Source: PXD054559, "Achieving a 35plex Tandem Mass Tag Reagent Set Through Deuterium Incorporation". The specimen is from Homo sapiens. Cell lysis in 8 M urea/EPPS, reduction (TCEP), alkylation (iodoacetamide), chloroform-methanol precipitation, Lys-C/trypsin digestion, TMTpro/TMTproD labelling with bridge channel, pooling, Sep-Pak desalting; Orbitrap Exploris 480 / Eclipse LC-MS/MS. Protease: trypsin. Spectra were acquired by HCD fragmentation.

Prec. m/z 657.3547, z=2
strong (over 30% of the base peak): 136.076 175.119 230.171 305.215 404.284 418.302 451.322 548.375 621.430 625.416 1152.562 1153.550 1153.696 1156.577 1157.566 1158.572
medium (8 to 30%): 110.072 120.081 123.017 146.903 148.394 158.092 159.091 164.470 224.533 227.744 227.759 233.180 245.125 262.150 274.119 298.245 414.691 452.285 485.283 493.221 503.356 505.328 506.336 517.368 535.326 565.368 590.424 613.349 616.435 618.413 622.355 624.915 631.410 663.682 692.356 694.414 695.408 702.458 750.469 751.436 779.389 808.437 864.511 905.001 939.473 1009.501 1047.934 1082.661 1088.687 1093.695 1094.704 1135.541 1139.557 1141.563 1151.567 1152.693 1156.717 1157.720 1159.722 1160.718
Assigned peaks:
175.12 y1
262.15 y2
692.36 y5
779.39 y6
535.33 b2
622.36 b3
808.44 b4
939.47 b5
158.09 y1-NH3
245.13 y2-NH3
159.09 imm. W
305.22 intact tag
Candidates: {"(tmtpro)-MVSWMISR": "85%", "none of these": "15%"}
Modified residues: a TMTpro tag on the N-terminus
Chemical formula: C52[13C]7H97N13[15N]2O14S2
Monoisotopic mass: 1312.6956 Da
Mass error: -0.6 ppm
Share of listed intensity explained: 16%
Cleavages seen: 6 of 7
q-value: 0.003
Taxon: Homo sapiens
Precursor neutral mass: 1312.695 Da
Residues the ladder does not order: M1-V2